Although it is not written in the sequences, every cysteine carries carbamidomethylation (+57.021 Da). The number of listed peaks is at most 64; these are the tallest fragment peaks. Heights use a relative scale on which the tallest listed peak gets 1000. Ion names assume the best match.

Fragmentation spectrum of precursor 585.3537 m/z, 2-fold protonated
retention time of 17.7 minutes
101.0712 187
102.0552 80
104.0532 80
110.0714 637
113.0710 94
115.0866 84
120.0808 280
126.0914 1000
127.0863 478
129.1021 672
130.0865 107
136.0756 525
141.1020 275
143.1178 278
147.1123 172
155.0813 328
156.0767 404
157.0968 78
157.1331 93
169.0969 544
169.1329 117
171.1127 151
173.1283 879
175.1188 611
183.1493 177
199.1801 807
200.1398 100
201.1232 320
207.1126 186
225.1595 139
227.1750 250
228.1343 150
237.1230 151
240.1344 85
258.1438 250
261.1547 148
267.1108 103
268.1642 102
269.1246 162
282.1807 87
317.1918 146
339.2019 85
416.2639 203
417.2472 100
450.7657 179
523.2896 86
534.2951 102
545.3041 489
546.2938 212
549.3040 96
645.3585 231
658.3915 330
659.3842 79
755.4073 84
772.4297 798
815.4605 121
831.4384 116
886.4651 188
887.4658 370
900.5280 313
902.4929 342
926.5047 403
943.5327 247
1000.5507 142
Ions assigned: 102.0552 immonium E; 175.1188 y1; 199.1801 a2; 227.1750 b2; 317.1918 y3; 416.2639 y4; 545.3041 y5; 658.3915 y6; 755.4073 y7-NH3; 772.4297 y7; 926.5047 y8-NH3; 943.5327 y8
Interpretation: LIK(carb)NIEVAAR - 90%
Theoretical neutral mass: 1168.6928 Da; Precursor mass error: +0.0 ppm; Backbone bonds with an ion: 7 of 9; Species: Streptomyces coelicolor; Neutral mass: 1168.693 Da; Order not shown by the fragments: none

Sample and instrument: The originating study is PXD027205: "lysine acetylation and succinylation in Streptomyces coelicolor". Sample from Streptomyces coelicolor. Sample details: strain: M145; material: mycelium cells; medium: TSB with 50 mM glucose; time: log phase, 2 days. Enzyme used for proteolysis: trypsin. Which instrument and fragmentation? Q Exactive HF-X and HCD.